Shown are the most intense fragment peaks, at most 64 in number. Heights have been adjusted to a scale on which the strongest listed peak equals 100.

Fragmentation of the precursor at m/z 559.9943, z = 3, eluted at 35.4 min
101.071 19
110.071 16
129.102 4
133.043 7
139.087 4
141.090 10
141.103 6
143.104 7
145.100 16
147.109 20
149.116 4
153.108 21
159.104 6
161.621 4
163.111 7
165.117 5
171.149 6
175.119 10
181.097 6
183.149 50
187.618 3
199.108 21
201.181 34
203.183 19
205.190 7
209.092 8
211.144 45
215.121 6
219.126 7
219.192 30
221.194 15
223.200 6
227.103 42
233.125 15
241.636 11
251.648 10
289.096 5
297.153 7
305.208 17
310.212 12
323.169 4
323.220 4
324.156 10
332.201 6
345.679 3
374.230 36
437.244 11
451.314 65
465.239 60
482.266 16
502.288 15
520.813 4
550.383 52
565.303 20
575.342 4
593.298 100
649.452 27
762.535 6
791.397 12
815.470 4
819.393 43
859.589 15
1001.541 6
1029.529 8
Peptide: [iTRAQ8plex]-C[Carbamidomethyl]QPEPLVVK[iTRAQ8plex] - very high
PTMs: an iTRAQ 8-plex tag on the N-terminus, carbamidomethylation on C1 and an iTRAQ 8-plex tag on K9
Molecular formula: C61[13C]14H128N18[15N]2O20S
Monoisotopic mass: 1676.9745 Da
Precursor error: -8.0 ppm
Observed mass: 1676.961 Da
Residues the ladder does not order: P3-E4
Labelled peaks: y1 451.314 | y2 550.383 | y3 649.452 | y4 762.535 | y5 859.589 | b1 465.239 | b2 593.298 | b4 819.393 | b6 1029.529 | a1 437.244 | a2 565.303 | a4 791.397 | internal PLV 310.212 | internal PEP 324.156 | Imm-Q 101.071 | Imm-C(cam) 133.043 | whole tag 305.208

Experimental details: The sample material stems from Capra hircus. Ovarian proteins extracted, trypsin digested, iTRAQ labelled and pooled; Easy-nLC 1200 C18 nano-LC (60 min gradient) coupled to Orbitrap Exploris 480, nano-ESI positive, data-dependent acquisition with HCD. Recorded for this sample: strain: Anhui white goat; material: ovary; itraq mix: prepubertal and pubertal ovaries. The enzyme used for digestion was trypsin.